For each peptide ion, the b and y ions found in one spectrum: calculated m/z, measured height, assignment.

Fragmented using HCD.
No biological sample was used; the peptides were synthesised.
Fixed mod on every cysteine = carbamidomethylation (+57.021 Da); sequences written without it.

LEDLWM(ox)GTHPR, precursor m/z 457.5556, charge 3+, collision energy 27
175.119 14.0 [y1]
205.119 2.0 [y3(2+)]
243.134 56.0 [b2]
272.172 60.0 [y2]
284.154 2.0 [y5(2+)]
357.671 12.0 [y6(2+)]
358.161 32.0 [b3]
409.231 20.0 [y3]
450.711 72.0 [y7(2+)]
471.245 2.0 [b4]
507.253 34.0 [y8(2+)]
510.278 6.0 [y4]
564.766 100.0 [y9(2+)]
567.300 66.0 [y5]
629.288 54.0 [y10(2+)]
714.335 45.0 [y6]
900.414 23.0 [y7]

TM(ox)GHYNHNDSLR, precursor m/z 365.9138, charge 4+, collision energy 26
175.119 66.2 [y1]
222.089 21.1 [b4(2+)]
288.203 54.9 [y2]
324.464 7.0 [b8(3+)]
362.807 9.9 [b9(3+)]
371.186 47.9 [y6(2+)]
375.235 100.0 [y3]
385.848 42.3 [y9(3+)]
404.855 60.5 [y10(3+)]
428.207 26.8 [y7(2+)]
443.171 7.0 [b4]
453.867 90.1 [y11(3+)]
490.262 85.9 [y4]
509.739 59.1 [y8(2+)]
578.268 31.0 [y9(2+)]
604.305 87.3 [y5]
606.779 18.3 [y10(2+)]
741.364 19.7 [y6]
855.407 9.9 [y7]

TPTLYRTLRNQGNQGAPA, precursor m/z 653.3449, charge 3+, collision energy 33
187.108 100.0 [y2]
199.108 2.0 [b2]
258.145 2.0 [y3]
758.405 5.0 [b13(2+)]
773.398 2.0 [y14(2+)]
822.434 4.0 [b14(2+)]
829.940 1.0 [y15(2+)]
850.945 37.0 [b15(2+)]
880.464 3.0 [y16(2+)]
886.464 40.0 [b16(2+)]

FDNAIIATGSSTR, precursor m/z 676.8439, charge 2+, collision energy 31
175.119 5.0 [y1]
263.103 10.0 [b2]
276.167 3.0 [y2]
363.199 2.0 [y3]
377.146 22.0 [b3]
448.183 36.0 [b4]
450.231 3.0 [y4]
507.252 15.0 [y5]
561.267 9.0 [b5]
608.300 22.0 [y6]
674.351 2.0 [b6]
679.337 65.0 [y7]
792.421 100.0 [y8]
905.505 34.0 [y9]
976.542 11.0 [y10]
1090.585 4.0 [y11]
1205.612 2.0 [y12]

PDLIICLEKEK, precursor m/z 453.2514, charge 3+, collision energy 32
147.113 36.8 [y1]
213.087 65.8 [b2]
276.155 15.8 [y2]
323.692 2.6 [y5(2+)]
326.171 100.0 [b3]
403.707 15.8 [y6(2+)]
404.250 31.6 [y3]
439.255 65.8 [b4]
460.250 18.4 [y7(2+)]
516.792 18.4 [y8(2+)]
552.339 21.1 [b5]
573.334 7.9 [y9(2+)]
630.847 10.5 [y10(2+)]
646.377 47.4 [y5]
712.370 5.3 [b6]
806.408 60.5 [y6]
919.492 44.7 [y7]
1032.576 10.5 [y8]

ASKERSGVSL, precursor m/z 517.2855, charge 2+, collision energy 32
132.102 35.0 [y1]
159.076 16.0 [b2]
219.134 100.0 [y2]
287.171 3.0 [b3]
408.222 32.0 [b8(2+)]
416.214 24.0 [b4]
438.251 66.0 [y8(2+)]
451.738 47.0 [b9(2+)]
481.767 70.0 [y9(2+)]
572.315 9.0 [b5]
618.357 23.0 [y6]
659.347 5.0 [b6]
716.369 21.0 [b7]
747.400 84.0 [y7]
815.437 94.0 [b8]
875.495 50.0 [y8]
902.469 21.0 [b9]
962.527 13.0 [y9]

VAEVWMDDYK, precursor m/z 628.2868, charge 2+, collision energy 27
147.113 9.0 [y1]
171.113 55.0 [b2]
300.155 55.0 [b3]
310.176 12.0 [y2]
399.224 13.0 [b4]
425.203 3.0 [y3]
429.179 8.0 [y6(2+)]
540.230 14.0 [y4]
585.303 3.0 [b5]
671.271 25.0 [y5]
857.350 100.0 [y6]
956.418 45.0 [y7]
1085.461 65.0 [y8]
1156.498 31.0 [y9]

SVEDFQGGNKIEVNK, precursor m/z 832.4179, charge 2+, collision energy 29
147.113 24.0 [y1]
187.108 71.0 [b2]
261.156 83.0 [y2]
316.150 14.0 [b3]
360.224 40.0 [y3]
431.177 47.0 [b4]
479.769 3.0 [y9(2+)]
489.267 42.0 [y4]
543.799 10.0 [y10(2+)]
578.246 19.0 [b5]
602.351 19.0 [y5]
617.333 50.0 [y11(2+)]
652.810 5.0 [b12(2+)]
674.846 40.0 [y12(2+)]
702.344 2.0 [b13(2+)]
706.304 10.0 [b6]
739.368 74.0 [y13(2+)]
759.365 1.0 [b14(2+)]
763.326 6.0 [b7]
788.902 7.0 [y14(2+)]
820.347 3.0 [b8]
844.489 6.0 [y7]
901.510 24.0 [y8]
934.390 4.0 [b9]
958.532 100.0 [y9]
1062.485 6.0 [b10]
1086.590 33.0 [y10]
1175.569 23.0 [b11]
1233.659 27.0 [y11]
1304.612 32.0 [b12]
1348.686 24.0 [y12]
1403.680 26.0 [b13]
1477.728 19.0 [y13]
1517.723 9.0 [b14]

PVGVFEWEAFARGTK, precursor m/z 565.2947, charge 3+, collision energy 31
147.113 16.0 [y1]
197.128 26.0 [b2]
254.150 13.0 [b3]
305.182 3.0 [y3]
340.198 4.0 [y6(2+)]
353.218 12.0 [b4]
375.716 10.0 [y7(2+)]
440.238 4.0 [y8(2+)]
461.283 5.0 [y4]
500.287 5.0 [b5]
532.320 12.0 [y5]
533.277 12.0 [y9(2+)]
597.799 8.0 [y10(2+)]
629.329 18.0 [b6]
671.333 31.0 [y11(2+)]
679.389 23.0 [y6]
720.867 6.0 [y12(2+)]
749.378 100.0 [y13(2+)]
798.912 32.0 [y14(2+)]
815.409 7.0 [b7]
879.468 19.0 [y8]
944.451 2.0 [b8]
1065.548 12.0 [y9]
1194.590 4.0 [y10]
1341.659 3.0 [y11]

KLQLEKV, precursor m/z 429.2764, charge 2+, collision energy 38
118.086 41.2 [y1]
242.186 23.5 [b2]
246.181 100.0 [y2]
370.245 35.3 [b3]
375.224 23.5 [y3]
483.329 23.5 [b4]
488.308 23.5 [y4]
612.372 23.5 [b5]
616.366 5.9 [y5]
729.451 11.8 [y6]

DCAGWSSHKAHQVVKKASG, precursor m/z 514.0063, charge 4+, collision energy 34
163.071 6.0 [y2]
234.108 1.0 [y3]
276.065 30.0 [b2]
344.721 1.0 [y7(2+)]
347.102 3.0 [b3]
362.203 6.0 [y4]
408.751 4.0 [y8(2+)]
430.586 4.0 [y12(3+)]
459.597 3.0 [y13(3+)]
477.280 7.0 [y9(2+)]
488.607 18.0 [y14(3+)]
512.799 4.0 [y10(2+)]
550.634 18.0 [y15(3+)]
569.641 74.0 [y16(3+)]
576.846 8.0 [y11(2+)]
589.367 10.0 [y6]
593.320 100.0 [y17(3+)]
645.375 7.0 [y12(2+)]
646.664 2.0 [y18(3+)]
688.435 6.0 [y7]
688.891 10.0 [y13(2+)]
732.408 25.0 [y14(2+)]
816.494 3.0 [y8]
825.447 2.0 [y15(2+)]
853.958 2.0 [y16(2+)]

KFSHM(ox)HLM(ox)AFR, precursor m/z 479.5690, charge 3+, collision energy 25
175.119 8.8 [y1]
276.171 8.8 [b2]
327.176 10.5 [y5(2+)]
392.682 8.8 [b6(2+)]
393.224 5.3 [y3]
395.705 7.0 [y6(2+)]
449.224 31.6 [b7(2+)]
469.223 17.5 [y7(2+)]
500.262 7.0 [b4]
522.741 3.5 [b8(2+)]
537.752 14.0 [y8(2+)]
540.260 17.5 [y4]
558.260 3.5 [b9(2+)]
581.268 70.2 [y9(2+)]
631.794 1.8 [b10(2+)]
647.297 1.8 [b5]
653.344 8.8 [y5]
654.802 100.0 [y10(2+)]
784.356 5.3 [b6]
790.403 5.3 [y6]

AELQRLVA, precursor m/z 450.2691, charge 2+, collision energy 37
189.123 7.0 [y2]
201.087 62.0 [b2]
299.669 12.0 [b5(2+)]
314.171 7.0 [b3]
458.309 20.0 [y4]
586.367 53.0 [y5]
598.331 46.0 [b5]
699.451 100.0 [y6]
711.415 18.0 [b6]
810.483 11.0 [b7]
828.494 13.0 [y7]